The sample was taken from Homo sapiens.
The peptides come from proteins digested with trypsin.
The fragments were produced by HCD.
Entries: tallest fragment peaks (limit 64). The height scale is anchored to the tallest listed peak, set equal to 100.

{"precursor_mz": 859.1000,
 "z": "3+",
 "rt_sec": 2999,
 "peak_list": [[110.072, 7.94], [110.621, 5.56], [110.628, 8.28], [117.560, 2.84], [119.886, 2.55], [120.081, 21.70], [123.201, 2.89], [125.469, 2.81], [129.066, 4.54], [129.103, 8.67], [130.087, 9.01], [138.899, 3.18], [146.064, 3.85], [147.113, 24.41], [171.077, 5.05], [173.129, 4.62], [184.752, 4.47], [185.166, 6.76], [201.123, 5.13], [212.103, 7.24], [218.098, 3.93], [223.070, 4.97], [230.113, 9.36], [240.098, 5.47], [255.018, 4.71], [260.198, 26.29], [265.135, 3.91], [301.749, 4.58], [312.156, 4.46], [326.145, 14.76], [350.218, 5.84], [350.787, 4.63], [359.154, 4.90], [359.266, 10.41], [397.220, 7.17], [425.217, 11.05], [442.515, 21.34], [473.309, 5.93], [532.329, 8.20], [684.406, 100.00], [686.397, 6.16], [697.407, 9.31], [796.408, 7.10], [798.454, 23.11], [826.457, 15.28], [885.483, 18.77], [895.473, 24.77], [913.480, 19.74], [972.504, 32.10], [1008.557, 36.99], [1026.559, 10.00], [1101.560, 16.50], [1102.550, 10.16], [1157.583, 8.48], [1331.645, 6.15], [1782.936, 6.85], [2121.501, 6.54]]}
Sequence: LVHSLFESIMSTQ[Deamidated]ESSNPNNVLK - 0.80; or LVHSLFESIMSTQESSNPNNVLK with an M+1 precursor - 0.15
Protein: Phosphoribosylformylglycinamidine synthase (PFAS, O15067)
Protein positions: 246-268
Protein's organism: Homo sapiens
Assigned peaks (best match): y1 147.113, y2 260.198, y3 359.266, y4 473.309, y6 684.406, y7 798.454, y8 885.483, y9 972.504, y10 1101.560, y12 1331.645, b3 350.218, b6 697.407, b7 826.457, b8 913.480, b9 1026.559, y1-H2O 129.103, y1-NH3 130.087, b5-H2O 532.329, b8-H2O 895.473, b9-H2O 1008.557, a2 185.166, internal SL-CO 173.129, internal SL 201.123, internal NP 212.103, internal NPN 326.145, internal PNNV 425.217, imm H 110.072, imm F 120.081